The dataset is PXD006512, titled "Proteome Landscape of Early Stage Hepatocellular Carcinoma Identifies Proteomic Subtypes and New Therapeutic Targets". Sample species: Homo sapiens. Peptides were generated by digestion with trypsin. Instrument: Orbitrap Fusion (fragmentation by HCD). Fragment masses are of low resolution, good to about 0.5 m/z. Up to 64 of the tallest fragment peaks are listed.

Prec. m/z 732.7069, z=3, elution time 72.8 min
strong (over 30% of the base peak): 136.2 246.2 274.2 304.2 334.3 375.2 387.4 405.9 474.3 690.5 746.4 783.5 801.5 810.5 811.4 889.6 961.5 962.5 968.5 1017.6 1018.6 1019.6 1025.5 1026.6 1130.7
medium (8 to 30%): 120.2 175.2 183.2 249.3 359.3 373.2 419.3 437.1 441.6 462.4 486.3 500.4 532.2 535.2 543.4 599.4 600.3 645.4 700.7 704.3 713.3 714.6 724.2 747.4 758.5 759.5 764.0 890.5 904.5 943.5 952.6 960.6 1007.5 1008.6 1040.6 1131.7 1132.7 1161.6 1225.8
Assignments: 175.2 = y1 +R, 437.1 = y3 +M[Oxidation]D, 600.3 = y4 +Y, 713.3 = y5 +L, 810.5 = y6 +P, 405.9 = y6²⁺, 968.5 = y8 +GT, 1025.5 = y9 +G, 1225.8 = y11 +SL, 274.2 = b2 +C[Carbamidomethyl]L, 387.4 = b3 +L, 500.4 = b4 +L, 599.4 = b5 +V, 714.6 = b6 +D, 801.5 = b7 +S, 486.3 = b9²⁺ +VA, 419.3 = y3-H2O, 1007.5 = y9-H2O, 783.5 = b7-H2O, 1040.6 = b10-H2O, 246.2 = a2, 359.3 = a3, 136.2 = immonium Y, 811.4 = y6+i, 1008.6 = y9-H2O+i, 1026.6 = y9+i
Possible peptides:
1) C[Carbamidomethyl]LLLVDSVASLGGTPLYM[Oxidation]DR, very strong, 99%
Error: +1.0 ppm | Bond coverage: 14 of 19 | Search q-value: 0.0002 | Species: Homo sapiens | Observed mass: 2195.099 Da